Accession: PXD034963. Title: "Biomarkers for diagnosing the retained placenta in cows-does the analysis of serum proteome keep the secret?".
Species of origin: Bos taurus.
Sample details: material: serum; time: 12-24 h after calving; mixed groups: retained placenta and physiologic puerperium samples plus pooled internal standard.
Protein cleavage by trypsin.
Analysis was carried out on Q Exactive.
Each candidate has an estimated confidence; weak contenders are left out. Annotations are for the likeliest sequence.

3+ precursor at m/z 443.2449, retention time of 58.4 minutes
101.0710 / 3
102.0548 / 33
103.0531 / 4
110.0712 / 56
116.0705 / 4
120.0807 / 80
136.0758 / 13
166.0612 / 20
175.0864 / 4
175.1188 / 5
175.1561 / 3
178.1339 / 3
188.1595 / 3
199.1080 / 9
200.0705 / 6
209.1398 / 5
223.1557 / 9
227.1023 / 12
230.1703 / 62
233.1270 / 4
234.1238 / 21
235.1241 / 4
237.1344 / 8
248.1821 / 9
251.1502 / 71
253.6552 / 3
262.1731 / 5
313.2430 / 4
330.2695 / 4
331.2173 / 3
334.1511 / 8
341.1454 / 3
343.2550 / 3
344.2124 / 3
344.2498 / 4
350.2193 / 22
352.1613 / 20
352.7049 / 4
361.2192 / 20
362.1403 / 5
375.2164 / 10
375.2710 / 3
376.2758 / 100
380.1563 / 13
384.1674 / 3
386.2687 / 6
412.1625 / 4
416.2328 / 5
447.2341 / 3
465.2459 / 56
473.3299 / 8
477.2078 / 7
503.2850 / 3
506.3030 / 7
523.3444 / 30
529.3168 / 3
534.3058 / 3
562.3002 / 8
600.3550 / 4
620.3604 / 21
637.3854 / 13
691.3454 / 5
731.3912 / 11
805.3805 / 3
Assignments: 376.2758 y1, 120.0807 imm(F), 251.1502 b2, 230.1703 tag ion, 110.0712 imm(H), 465.2459 b4, 102.0548 imm(E), 523.3444 y2, 350.2193 b3, 620.3604 y3-NH3, 352.1613 internal HVD, 637.3854 y3, 227.1023 internal PE, 223.1557 a2, 199.1080 internal PE-CO, 562.3002 b5, 237.1344 internal HV, 209.1398 internal HV-CO, 262.1731 y2++, 691.3454 b6, 233.1270 b4++, 447.2341 b4-H2O, 341.1454 internal PEN, 534.3058 a5, 805.3805 b7
Leading candidate: LHVDPENFK[TMT6plex] - secure
Modified residues: a TMT 6/10/11-plex tag on K9; Elemental formula: C58[13C]4H95N14[15N]O17; Intensity explained: 72%; Bonds covered: 7 of 8; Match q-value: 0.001; Measured neutral mass: 1326.713 Da